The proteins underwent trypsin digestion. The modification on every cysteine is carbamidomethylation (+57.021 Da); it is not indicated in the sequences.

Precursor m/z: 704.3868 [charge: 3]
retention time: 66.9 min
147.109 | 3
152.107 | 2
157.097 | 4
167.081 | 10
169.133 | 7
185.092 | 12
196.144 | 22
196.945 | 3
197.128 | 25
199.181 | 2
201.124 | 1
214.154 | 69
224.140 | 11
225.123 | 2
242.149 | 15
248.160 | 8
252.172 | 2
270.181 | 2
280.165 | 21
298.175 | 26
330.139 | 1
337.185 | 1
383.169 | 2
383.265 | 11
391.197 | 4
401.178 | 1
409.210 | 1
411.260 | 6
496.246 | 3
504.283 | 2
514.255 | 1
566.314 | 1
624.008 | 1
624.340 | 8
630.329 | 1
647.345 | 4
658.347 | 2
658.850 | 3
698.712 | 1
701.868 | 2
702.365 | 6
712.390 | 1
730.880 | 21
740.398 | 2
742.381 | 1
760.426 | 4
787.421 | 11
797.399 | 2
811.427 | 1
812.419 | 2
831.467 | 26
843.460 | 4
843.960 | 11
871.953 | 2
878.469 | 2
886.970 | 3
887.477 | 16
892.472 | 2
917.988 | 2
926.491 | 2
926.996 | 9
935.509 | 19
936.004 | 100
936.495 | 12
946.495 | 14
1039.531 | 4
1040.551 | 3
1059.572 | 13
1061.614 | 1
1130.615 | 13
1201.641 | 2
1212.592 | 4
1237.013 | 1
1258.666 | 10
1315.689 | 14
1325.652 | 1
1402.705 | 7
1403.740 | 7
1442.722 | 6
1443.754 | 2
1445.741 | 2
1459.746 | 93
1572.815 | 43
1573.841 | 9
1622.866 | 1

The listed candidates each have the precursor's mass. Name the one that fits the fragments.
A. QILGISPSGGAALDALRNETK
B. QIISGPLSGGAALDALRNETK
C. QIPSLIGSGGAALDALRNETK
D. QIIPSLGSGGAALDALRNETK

C
How many b and y ions match? 15 for A, 15 for B, 19 for C and 17 for D.

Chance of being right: 99%
Ion assignments:
m/z 157.10: int PS-28
m/z 167.08: int PS-18
m/z 185.09: int PS
m/z 201.12: int SL
m/z 214.15: a2
m/z 224.14: b2-18
m/z 225.12: b2-17
m/z 242.15: b2
m/z 248.16: y2
m/z 280.17: int IPS-18
m/z 298.18: int IPS
m/z 409.21: b4-17
m/z 411.26: int IPSL
m/z 624.01: y19^3+
m/z 630.33: y5-17
m/z 647.35: y5
m/z 658.35: y13^2+
m/z 698.71: p-17^3+
m/z 701.87: y14^2+
m/z 760.43: y6
m/z 831.47: y7
m/z 843.46: y17^2+
m/z 878.47: y18-17^2+
m/z 886.97: y18^2+
m/z 892.47: b10-18
m/z 926.49: y19-18^2+
m/z 927.00: y19-17^2+
m/z 935.51: y19^2+
m/z 946.50: y8
m/z 1059.57: y9
m/z 1130.62: y10
m/z 1201.64: y11
m/z 1258.67: y12
m/z 1315.69: y13
m/z 1402.71: y14
m/z 1442.72: y15-17
m/z 1459.75: y15
m/z 1572.82: y16